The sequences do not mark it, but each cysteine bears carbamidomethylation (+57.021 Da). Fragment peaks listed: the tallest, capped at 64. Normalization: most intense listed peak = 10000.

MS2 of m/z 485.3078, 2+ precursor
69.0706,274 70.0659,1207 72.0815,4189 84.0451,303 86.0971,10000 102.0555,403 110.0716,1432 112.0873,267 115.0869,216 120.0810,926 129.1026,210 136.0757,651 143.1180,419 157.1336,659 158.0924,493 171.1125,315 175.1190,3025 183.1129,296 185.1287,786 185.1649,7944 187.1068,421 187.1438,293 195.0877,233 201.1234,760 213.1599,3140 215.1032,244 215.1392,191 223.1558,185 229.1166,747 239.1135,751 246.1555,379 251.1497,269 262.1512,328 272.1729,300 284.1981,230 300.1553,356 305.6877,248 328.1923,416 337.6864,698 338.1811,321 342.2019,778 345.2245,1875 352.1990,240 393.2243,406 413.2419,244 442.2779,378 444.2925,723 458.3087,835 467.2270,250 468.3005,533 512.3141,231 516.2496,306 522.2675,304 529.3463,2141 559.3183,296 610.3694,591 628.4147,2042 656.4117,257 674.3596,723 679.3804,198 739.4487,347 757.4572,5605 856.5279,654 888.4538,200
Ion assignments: y1 +R (175.1190); y2 +A (246.1555); y3 +V (345.2245); y4 +L (458.3087); y5 +A (529.3463); y6 +V (628.4147); y7 +E (757.4572); y8 +V (856.5279); b2 +IV (213.1599); b3 +E (342.2019); y1-NH3 (158.0924); y7-H2O (739.4487); a2 (185.1649); VA-CO internal (143.1180); AL-CO internal (157.1336); VA internal (171.1125); AL internal (185.1287); VE-CO internal (201.1234); VE internal (229.1166); VAL internal (284.1981); EVA internal (300.1553); EVAL internal (413.2419); Imm-V (72.0815); Imm-E-H2O (84.0451); Imm-L/I (86.0971); Imm-E (102.0555); Imm-R-NH3 (112.0873)
Candidate: IVEVALVAR, probability 99%
Theoretical neutral mass: 968.6019 Da; Error: -0.8 ppm; Share of listed intensity explained: 76%; Protein: DinB-like domain-containing protein (FRAAL4001, Q0RIM5); Neutral mass: 968.601 Da

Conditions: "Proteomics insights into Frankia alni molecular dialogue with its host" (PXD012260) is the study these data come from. The sample analysed here came from Frankia alni ACN14a. Experimental condition: strain: ACN14a. Digest: trypsin. What were the spectra measured on? Q Exactive.